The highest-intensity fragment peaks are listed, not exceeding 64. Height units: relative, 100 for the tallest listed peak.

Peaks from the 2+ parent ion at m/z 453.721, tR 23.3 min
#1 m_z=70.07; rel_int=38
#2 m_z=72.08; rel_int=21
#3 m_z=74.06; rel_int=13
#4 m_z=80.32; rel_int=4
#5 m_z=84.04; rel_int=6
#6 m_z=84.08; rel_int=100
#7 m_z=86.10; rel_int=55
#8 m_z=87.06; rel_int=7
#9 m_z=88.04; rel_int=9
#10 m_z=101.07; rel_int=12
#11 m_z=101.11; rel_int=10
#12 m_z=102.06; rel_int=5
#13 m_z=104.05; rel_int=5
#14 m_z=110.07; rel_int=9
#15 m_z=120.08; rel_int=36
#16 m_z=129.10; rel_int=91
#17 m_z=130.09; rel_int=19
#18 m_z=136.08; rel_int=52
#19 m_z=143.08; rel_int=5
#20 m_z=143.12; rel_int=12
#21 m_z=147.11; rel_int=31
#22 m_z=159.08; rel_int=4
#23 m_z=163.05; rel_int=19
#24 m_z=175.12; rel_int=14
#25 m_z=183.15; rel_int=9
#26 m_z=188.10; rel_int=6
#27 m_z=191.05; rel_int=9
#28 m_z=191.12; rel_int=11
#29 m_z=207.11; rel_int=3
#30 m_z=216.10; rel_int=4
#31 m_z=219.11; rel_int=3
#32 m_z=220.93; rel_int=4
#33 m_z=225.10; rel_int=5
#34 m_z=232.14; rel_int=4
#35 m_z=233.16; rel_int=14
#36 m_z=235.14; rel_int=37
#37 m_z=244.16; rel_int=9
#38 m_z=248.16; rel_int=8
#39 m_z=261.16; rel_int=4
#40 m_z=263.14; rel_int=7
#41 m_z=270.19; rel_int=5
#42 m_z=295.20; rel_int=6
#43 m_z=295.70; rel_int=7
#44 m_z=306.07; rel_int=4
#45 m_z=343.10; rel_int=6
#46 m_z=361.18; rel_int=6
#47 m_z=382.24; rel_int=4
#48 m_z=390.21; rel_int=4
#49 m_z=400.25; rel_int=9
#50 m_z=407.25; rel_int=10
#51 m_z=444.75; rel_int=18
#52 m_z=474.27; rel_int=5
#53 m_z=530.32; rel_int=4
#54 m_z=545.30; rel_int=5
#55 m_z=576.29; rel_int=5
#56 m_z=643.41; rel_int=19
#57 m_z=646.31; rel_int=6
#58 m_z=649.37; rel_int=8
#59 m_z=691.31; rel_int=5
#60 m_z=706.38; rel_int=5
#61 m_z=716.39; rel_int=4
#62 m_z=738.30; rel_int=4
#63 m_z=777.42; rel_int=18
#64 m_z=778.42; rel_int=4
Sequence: SCDAAAAVAK
Certainty: 90%
Could also be: none found
Modified residues: none | Chemical formula: C36H63N11O14S | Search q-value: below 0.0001 | Taxon: Homo sapiens
Ion assignments: 72.08 is immonium V, 84.08 is immonium K-NH3, 88.04 is immonium D, 101.11 is immonium K, 129.10 is y(1)-H2O, 130.09 is y(1)-NH3, 147.11 is y(1), 163.05 is a(2), 191.05 is b(2), 306.07 is b(3), 530.32 is y(6), 716.39 is y(8)

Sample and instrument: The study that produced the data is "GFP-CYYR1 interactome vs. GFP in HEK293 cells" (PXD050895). Sample: Homo sapiens. Recorded for this sample: strain: HEK293; material: cell lysate; extract: GFP-Trap affinity pull-down. Protein cleavage by trypsin. Note that the data were acquired on Q Exactive HF-X with HCD fragmentation.